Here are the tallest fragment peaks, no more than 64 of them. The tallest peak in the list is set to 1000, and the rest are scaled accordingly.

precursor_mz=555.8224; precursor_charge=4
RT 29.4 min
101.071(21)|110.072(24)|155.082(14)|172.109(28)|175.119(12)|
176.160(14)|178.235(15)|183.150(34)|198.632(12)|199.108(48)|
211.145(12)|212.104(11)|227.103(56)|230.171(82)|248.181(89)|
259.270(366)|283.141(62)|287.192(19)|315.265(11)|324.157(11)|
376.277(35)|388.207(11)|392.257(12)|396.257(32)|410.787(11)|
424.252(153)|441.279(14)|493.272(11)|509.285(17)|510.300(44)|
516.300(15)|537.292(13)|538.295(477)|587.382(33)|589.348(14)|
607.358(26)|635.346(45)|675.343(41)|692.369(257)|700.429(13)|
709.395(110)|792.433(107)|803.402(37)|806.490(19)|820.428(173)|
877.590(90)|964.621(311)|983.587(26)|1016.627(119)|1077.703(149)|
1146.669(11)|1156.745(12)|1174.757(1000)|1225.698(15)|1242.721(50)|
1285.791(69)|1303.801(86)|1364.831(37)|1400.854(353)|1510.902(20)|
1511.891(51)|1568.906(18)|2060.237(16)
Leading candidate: [+229.1629]-GHNPGQPEPLSGSK[+229.1629]K[+229.1629]
Confidence in the match: almost certain, 99%
Alternative assignments: none
PTMs: a TMT 6/10/11-plex tag on the N-terminus, a TMT 6/10/11-plex tag on K14 and a TMT 6/10/11-plex tag on K15 | Formula: C89[13C]12H165N24[15N]3O28 | Precursor error: -1.2 ppm | Matched intensity: 77% | Bond coverage: 13 of 14 | Protein match: Small, acid-soluble spore protein P (sspP, P71032) | Organism: Bacillus subtilis | Order not fixed by the main ion series: S13-K14
Fragment ions:
ion	m/z
y1	376.277
y3(2+)	410.787
y4	877.590
y5	964.621
y6	1077.703
y7	1174.757
y7(3+)	392.257
y8	1303.801
y9	1400.854
b1	287.192
b2	424.252
b3	538.295
b4	635.346
b5	692.369
b6	820.428
y7-18	1156.745
y8-18	1285.791
y10-18	1510.902
y10-17	1511.891
y11-17	1568.906
b5-17	675.343
b6-17	803.402
a2	396.257
a6	792.433
PG internal	155.082
PL-28 internal	183.150
PE-28 internal	199.108
PL internal	211.145
NP internal	212.104
PE internal	227.103
PGQ internal	283.141
PEP internal	324.157
SGSK[+229.1629] internal	589.348
imm Q	101.071
imm H	110.072
cleaved tag	230.171

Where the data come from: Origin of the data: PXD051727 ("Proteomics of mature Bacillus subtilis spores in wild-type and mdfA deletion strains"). The sample derives from Bacillus subtilis PY79. Conditions of this sample: strain: PY79; material: mature spores; extract: high pH reversed-phase peptide fraction; fraction: 7. Digestion was done with trypsin. The measurements were made on Orbitrap Fusion.